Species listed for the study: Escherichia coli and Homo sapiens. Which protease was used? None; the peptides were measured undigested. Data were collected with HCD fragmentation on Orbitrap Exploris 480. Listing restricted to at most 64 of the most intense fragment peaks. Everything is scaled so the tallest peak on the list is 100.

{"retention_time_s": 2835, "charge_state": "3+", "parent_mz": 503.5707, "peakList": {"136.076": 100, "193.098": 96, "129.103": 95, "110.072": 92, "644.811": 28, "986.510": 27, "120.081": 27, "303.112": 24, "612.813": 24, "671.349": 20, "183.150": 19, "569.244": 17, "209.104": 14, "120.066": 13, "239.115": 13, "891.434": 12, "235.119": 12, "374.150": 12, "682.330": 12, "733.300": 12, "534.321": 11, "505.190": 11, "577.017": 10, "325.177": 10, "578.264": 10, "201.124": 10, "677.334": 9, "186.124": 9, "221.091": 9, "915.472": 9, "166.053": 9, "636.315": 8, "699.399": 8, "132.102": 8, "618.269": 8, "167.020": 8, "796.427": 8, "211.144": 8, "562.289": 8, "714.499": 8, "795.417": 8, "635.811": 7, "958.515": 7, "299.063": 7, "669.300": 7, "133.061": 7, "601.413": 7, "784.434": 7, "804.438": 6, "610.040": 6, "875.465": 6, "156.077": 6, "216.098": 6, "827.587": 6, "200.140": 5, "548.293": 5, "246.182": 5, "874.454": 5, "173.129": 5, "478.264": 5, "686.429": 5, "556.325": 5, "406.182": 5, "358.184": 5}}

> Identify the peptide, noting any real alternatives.
GYSNRVVDLMAHM[Oxidation], probability 0.99

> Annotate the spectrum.
immonium Y 136.076
a2 193.098
immonium H 110.072
y11++ 644.811
b9-H2O 986.510
y2 303.112
y11-CH4SO++ 612.813
int. AH 209.104
y2-CH4SO 239.115
b8 891.434
y3 374.150
y6 733.300
y4 505.190
b5 578.264
b6 677.334
b2 221.091
y1 166.053
y11-H2O++ 13C 636.315
y5 618.269
y11-H2O++ 635.811
y6-CH4SO 669.300
int. SNR 358.184
Further peaks fit a co-eluting peptide: HPGNYLIIKQVKV, charge 3, m/z 503.64; its peaks: b2 235.119, y2 246.182, b4 406.182, b5 569.244, b6 682.330, b7 795.417